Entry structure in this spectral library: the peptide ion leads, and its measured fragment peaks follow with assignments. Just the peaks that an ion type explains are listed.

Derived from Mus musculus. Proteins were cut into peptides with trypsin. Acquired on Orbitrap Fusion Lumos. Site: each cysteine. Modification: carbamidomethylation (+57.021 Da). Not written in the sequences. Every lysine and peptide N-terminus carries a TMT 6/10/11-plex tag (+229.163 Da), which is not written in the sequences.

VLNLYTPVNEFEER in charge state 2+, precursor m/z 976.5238
120.081 (94) "F immonium"
136.076 (109) "Y immonium"
158.093 (67) "y1-NH3+"
169.134 (101) "int PV-CO"
175.119 (328) "y1+"
197.129 (76) "int PV"
200.140 (43) "int LN-CO"
226.083 (32) "int NE-H2O"
228.135 (103) "int LN"
230.171 (999) "whole tag"
244.093 (88) "int NE"
249.124 (34) "int EF-CO"
277.119 (43) "int EF"
287.136 (42) "y2-NH3+"
301.244 (451) "a1+"
304.162 (229) "y2+"
311.172 (110) "int PVN"
329.239 (517) "b1+"
341.219 (36) "int LNL"
391.162 (48) "int NEF"
391.199 (31) "int NLY"
412.220 (47) "int TPVN"
414.329 (52) "a2+"
440.215 (125) "int PVNE"
442.323 (251) "b2+"
528.372 (68) "a3+"
556.366 (464) "b3+"
580.273 (145) "y4+"
641.455 (90) "a4+"
669.451 (248) "b4+"
709.316 (28) "y5+"
804.519 (64) "a5+"
806.332 (59) "y6-NH3+"
823.360 (39) "y6+"
832.514 (189) "b5+"
905.567 (31) "a6+"
915.550 (43) "b6-H2O+"
933.561 (121) "b6+"
1002.453 (33) "y8-NH3+"
1019.479 (171) "y8+"
1120.526 (54) "y9+"
1283.591 (89) "y10+"
1396.673 (53) "y11+"
1493.691 (33) "y12-NH3+"
1510.718 (66) "y12+"
1623.801 (70) "y13+"
Certainty: confident, 99%

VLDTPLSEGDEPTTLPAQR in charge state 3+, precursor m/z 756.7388
169.098 (65) "int PA"
171.113 (116) "int TP-CO"
175.119 (346) "y1+"
181.097 (138) "int TP-H2O"
189.087 (126) "int DT-CO"
199.108 (80) "int TP"
203.103 (53) "int TT"
217.082 (88) "int DT"
230.171 (375) "whole tag"
274.104 (70) "int SEG"
280.166 (79) "int PLS-H2O"
282.146 (171) "int PTT-H2O"
286.151 (106) "y2-NH3+"
297.156 (66) "int PAQ"
298.176 (56) "int PLS"
300.155 (51) "int PTT"
301.245 (113) "a1+"
329.240 (243) "b1+"
389.132 (59) "int SEGD"
442.323 (205) "b2+"
454.242 (315) "y4-NH3+"
471.268 (886) "y4+"
557.351 (999) "b3+"
584.352 (135) "y5+"
630.405 (72) "a4+"
640.388 (204) "b4-H2O+"
658.398 (841) "b4+"
685.401 (148) "y6+"
786.448 (162) "y7+"
840.538 (120) "a6+"
868.535 (184) "b6+"
883.500 (574) "y8+"
937.557 (77) "b7-H2O+"
955.567 (85) "b7+"
994.528 (53) "y9-H2O+"
1012.544 (105) "y9+"
Certainty: confident, 99%

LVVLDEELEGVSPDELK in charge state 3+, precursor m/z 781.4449
157.097 (91) "int GV"
185.092 (61) "int SP"
187.072 (85) "int EG"
213.087 (226) "int PD"
215.139 (116) "int EL-CO"
230.171 (406) "whole tag"
243.134 (71) "int EL"
245.077 (96) "int DE"
259.093 (73) "int EE"
300.119 (82) "int SPD"
300.156 (78) "int LEG"
315.260 (90) "a1+"
328.188 (55) "int VLD"
342.131 (147) "int PDE"
343.255 (314) "b1+"
374.120 (90) "int DEE"
376.276 (800) "y1+"
415.745 (93) "y5++"
442.323 (536) "b2+"
489.361 (391) "y2+"
541.392 (753) "b3+"
600.394 (86) "y3-H2O+"
618.403 (394) "y3+"
654.476 (514) "b4+"
733.431 (283) "y4+"
769.503 (774) "b5+"
830.483 (579) "y5+"
870.550 (111) "a6+"
898.546 (505) "b6+"
917.514 (487) "y6+"
999.594 (129) "a7+"
1027.587 (999) "b7+"
1140.672 (116) "b8+"
1326.736 (105) "b10+"
Certainty: confident, 99%

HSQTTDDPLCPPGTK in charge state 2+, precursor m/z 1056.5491
230.170 (999) "whole tag"
339.235 (158) "a1+"
367.229 (417) "b1+"
376.276 (106) "y1+"
477.325 (128) "y2+"
534.345 (113) "y3+"
582.320 (160) "b3+"
631.398 (311) "y4+"
728.451 (731) "y5+"
888.481 (104) "y6+"
996.458 (140) "b7-H2O+"
1014.472 (304) "b7+"
Certainty: confident, 99%

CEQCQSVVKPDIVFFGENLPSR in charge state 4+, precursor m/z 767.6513
120.081 (972) "F immonium"
133.043 (202) "C(cam) immonium"
175.119 (196) "y1+"
185.092 (92) "int PS"
213.087 (339) "int PD"
230.171 (999) "whole tag"
289.097 (95) "int QC"
301.115 (115) "int GEN"
326.172 (168) "int PDI"
342.178 (359) "y3-NH3+"
359.204 (448) "y3+"
390.202 (290) "b1+"
457.334 (225) "int VK"
472.289 (128) "y4+"
491.249 (133) "a2+"
519.245 (510) "b2+"
556.403 (102) "int VVK"
569.305 (86) "y5-NH3+"
570.346 (145) "int KPD"
586.332 (286) "y5+"
619.308 (157) "a3+"
643.435 (146) "int SVVK"
647.303 (743) "b3+"
669.414 (192) "int VKPD"
715.374 (134) "y6+"
772.396 (745) "y7+"
779.339 (152) "a4+"
789.414 (385) "b9++"
807.334 (272) "b4+"
886.942 (74) "b11-NH3++"
887.443 (87) "b11-NH3++ M+1"
895.453 (579) "b11++"
919.464 (432) "y8+"
935.392 (136) "b5+"
951.997 (107) "b12++"
952.496 (136) "b12++ M+1"
1004.413 (239) "b6-H2O+"
1022.425 (183) "b6+"
1066.532 (389) "y9+"
1121.492 (109) "b7+"
1165.599 (75) "y10+"
1220.563 (99) "b8+"
1278.685 (113) "y11+"
1279.688 (120) "y11+ M+1"
1490.764 (199) "y13+"
1491.767 (199) "y13+ M+1"
Certainty: confident, 99%

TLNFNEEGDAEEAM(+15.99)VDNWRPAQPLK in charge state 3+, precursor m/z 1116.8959
120.081 (124) "F immonium"
159.092 (97) "W immonium"
201.088 (59) "int AE"
228.135 (75) "int LN"
230.170 (999) "whole tag"
244.093 (67) "int NE"
262.119 (93) "int NF"
297.156 (114) "int PAQ"
303.223 (233) "a1+"
331.218 (693) "b1+"
376.276 (465) "y1+"
416.307 (77) "a2+"
444.302 (325) "b2+"
489.360 (57) "y2+"
511.322 (61) "y7-NH3++"
530.350 (86) "a3+"
558.345 (509) "b3+"
586.413 (612) "y3+"
661.386 (49) "y9-NH3++"
669.896 (261) "y9++"
677.419 (176) "a4+"
687.400 (51) "b4-H2O+"
705.414 (177) "b4+"
714.475 (59) "y4+"
819.456 (176) "b5+"
882.560 (248) "y6+"
920.503 (71) "a6+"
948.500 (126) "b6+"
1021.635 (68) "y7-NH3+"
1077.541 (96) "b7+"
1249.589 (143) "b9+"
1250.589 (205) "b9+ M+1"
1338.783 (68) "y9+"
Certainty: confident, 99%